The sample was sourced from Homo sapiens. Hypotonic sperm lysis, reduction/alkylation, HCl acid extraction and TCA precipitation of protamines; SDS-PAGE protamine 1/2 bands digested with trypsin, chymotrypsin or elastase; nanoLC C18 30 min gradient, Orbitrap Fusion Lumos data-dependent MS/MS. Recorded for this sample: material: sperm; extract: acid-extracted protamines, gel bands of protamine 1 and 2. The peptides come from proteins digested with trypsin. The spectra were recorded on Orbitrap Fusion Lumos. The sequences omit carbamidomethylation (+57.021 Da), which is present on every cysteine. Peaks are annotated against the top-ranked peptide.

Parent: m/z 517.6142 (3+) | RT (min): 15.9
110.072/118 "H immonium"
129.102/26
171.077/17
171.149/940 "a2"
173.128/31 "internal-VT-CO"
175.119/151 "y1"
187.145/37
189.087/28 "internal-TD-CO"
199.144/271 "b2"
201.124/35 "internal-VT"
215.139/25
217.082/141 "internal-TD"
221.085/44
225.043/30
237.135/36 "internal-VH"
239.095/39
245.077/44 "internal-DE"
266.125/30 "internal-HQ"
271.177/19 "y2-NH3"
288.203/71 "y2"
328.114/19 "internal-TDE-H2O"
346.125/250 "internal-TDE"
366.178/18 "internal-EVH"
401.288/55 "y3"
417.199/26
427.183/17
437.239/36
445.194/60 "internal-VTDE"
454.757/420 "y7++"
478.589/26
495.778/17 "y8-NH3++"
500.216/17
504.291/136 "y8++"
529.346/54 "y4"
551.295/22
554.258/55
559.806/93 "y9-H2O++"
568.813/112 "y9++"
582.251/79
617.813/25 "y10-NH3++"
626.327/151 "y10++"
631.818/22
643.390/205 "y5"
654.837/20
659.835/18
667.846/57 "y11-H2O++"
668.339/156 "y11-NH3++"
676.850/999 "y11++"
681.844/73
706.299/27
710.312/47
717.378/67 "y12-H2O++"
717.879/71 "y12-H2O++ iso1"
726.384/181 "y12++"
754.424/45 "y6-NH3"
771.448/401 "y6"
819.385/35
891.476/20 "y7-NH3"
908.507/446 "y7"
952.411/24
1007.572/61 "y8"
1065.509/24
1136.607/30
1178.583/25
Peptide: VVTDEVHQNQILR
Chance of being right: 0.99
Modified residues: none
Elemental formula: C66H111N21O22
Calculated monoisotopic mass: 1549.8213 Da
Precursor error: -0.3 ppm
Neutral mass: 1549.821 Da